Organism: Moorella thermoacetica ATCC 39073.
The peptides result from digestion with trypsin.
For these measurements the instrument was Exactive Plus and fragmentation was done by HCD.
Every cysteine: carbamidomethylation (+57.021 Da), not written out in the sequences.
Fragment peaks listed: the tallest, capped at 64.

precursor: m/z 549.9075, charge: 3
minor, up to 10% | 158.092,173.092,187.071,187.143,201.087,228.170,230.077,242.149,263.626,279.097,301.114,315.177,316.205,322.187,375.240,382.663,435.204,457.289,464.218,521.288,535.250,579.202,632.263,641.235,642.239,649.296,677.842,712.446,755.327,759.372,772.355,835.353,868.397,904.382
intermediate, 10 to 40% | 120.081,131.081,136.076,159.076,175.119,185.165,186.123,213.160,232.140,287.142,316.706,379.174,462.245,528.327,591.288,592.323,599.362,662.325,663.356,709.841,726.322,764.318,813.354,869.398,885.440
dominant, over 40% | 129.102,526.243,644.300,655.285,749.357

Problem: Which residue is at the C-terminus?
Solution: Arginine [R].

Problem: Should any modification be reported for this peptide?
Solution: Yes, the peptide is modified: oxidation on M13.

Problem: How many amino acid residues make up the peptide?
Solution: The peptide has 15 residues.

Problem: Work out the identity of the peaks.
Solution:
175.119 y1 +R
232.140 y2 +G
379.174 y3 +M[Oxidation]
526.243 y4 +F
263.626 y4(2+)
655.285 y5 +E
726.322 y6 +A
813.354 y7 +S
186.123 b2 +GK
464.218 b4 +YD
535.250 b5 +A
649.296 b6 +N
764.318 b7 +D
382.663 b7(2+)
835.353 b8 +A
158.092 y1-NH3
315.177 y3-CH4SO
462.245 y4-CH4SO
591.288 y5-CH4SO
662.325 y6-CH4SO
749.357 y7-CH4SO
632.263 b6-NH3
904.382 b9-H2O
301.114 int DAN
120.081 Imm-F
136.076 Imm-Y

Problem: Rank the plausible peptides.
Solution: GKYDANDASAEFM[Oxidation]GR
Reliability: 0.99

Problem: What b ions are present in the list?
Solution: b2, b4, b5, b6, b7 and b8.